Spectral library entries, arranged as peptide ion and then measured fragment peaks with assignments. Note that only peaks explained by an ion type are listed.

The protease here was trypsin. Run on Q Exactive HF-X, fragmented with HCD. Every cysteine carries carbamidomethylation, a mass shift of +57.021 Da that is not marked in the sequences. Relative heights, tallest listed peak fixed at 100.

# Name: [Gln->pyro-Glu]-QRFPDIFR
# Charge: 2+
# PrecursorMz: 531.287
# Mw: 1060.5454
| M/Z | I | assignment |
| ----- | ----- | ----- |
| 887.453 | 17 | b7 |
| 794.431 | 36 | y6 |
| 740.383 | 28 | b6 |
| 647.361 | 49 | y5 |
| 627.298 | 100 | b5 |
| 550.307 | 12 | y4 |
| 522.286 | 5 | prec-H2O^2 |
| 435.278 | 94 | y3 |
| 415.214 | 12 | b3 |
| 397.718 | 7 | y6^2 |
| 387.222 | 6 | a3 |
| 324.184 | 24 | y5^2 |
| 322.192 | 12 | y2 |
| 305.165 | 19 | y2-NH3 |
| 268.144 | 56 | b2 |
| 251.117 | 12 | b2-NH3 |
| 240.149 | 13 | a2 |
| 213.090 | 8 | PD internal |
| 175.122 | 64 | y1 |
| 158.095 | 14 | y1-NH3 |
| 120.083 | 65 | F immonium |
| 112.089 | 11 | R-NH3 immonium |
Probability: 99%